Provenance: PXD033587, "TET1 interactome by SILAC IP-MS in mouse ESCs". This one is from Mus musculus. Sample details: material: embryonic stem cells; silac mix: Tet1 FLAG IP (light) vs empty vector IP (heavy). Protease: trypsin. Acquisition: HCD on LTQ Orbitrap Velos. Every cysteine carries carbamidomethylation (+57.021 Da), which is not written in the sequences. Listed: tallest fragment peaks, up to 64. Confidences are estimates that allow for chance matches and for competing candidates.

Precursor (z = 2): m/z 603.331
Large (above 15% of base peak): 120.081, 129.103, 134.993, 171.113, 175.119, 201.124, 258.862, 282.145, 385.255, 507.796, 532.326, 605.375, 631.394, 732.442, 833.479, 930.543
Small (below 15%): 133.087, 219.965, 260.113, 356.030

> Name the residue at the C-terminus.
That is arginine (R).

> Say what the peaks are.
y1: 175.119
y3: 385.255
y4: 532.326
y5: 631.394
y6: 732.442
y8: 930.543
int. TV: 201.124
imm(F): 120.081

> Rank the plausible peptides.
{"SSTPTTVFPIR": "99%"}